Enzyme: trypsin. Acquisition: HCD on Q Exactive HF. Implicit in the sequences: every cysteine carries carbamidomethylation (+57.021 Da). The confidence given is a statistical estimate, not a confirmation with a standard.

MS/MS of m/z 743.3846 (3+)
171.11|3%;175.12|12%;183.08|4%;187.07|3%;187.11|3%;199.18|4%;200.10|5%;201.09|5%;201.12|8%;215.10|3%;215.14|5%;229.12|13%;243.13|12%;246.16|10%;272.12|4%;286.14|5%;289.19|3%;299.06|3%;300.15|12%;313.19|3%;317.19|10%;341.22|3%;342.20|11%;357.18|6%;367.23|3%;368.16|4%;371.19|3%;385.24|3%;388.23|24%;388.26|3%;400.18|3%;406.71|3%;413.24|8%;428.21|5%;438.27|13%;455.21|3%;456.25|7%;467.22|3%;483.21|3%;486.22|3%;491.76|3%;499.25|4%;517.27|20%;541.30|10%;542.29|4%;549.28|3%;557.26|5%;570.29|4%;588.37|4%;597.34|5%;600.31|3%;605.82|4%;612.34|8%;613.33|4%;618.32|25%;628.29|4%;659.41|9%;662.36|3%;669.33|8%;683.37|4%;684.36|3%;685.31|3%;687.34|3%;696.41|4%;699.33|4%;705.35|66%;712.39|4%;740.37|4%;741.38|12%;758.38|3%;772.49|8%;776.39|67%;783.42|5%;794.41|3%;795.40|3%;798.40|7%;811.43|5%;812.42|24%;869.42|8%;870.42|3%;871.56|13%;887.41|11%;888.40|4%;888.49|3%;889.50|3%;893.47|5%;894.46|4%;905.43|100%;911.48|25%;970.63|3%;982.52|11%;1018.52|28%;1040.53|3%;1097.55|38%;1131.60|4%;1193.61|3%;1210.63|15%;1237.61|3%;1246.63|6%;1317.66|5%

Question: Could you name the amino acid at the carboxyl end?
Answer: Arginine, symbol R.

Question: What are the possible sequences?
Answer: LDLAQAEAVADLIEASTEAAAR
P(correct): 99%

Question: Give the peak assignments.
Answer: y9 (905.43), y8 (776.39), y7 (705.35), b11 (1097.55), y10 (1018.52), b9 (911.48), y6 (618.32), b8 (812.42), y4 (388.23), y5 (517.27), b12 (1210.63), b2 (229.12), y1 (175.12), internal IE (243.13), internal DLA (300.15), b7 (741.38), b10 (982.52), y9-H2O (887.41), b3 (342.20), b5 (541.30), y3 (317.19), y2 (246.16), b6 (612.34), b4 (413.24), a2 (201.12), internal AVAD (357.18), y12 (1246.63), internal AE (201.09), internal IE-CO (215.14), y13 (1317.66), b9-H2O (893.47), internal VAD (286.14), internal DLAQ (428.21), y9-NH3 (888.40), internal AEA (272.12), internal AE-H2O (183.08), b9-NH3 (894.46), y11 (1131.60), y8-H2O (758.38), internal AV (171.11), internal AEAV (371.19), y7-H2O (687.34), b8-H2O (794.41), a4 (385.24), internal LAQ (313.19), y6-H2O (600.31), internal AD (187.07), b12-NH3 (1193.61), internal AQAE (400.18)
Probable co-eluting peptide: QAGGAVLVDVEDTVVLATVVAAK/3 at m/z 742.42, with b2 (200.10), y3 (289.19), y4 (388.26), y6 (588.37), b7 (597.34), y7 (659.41), y8 (772.49), b9 (811.43), y9 (871.56), y10 (970.63)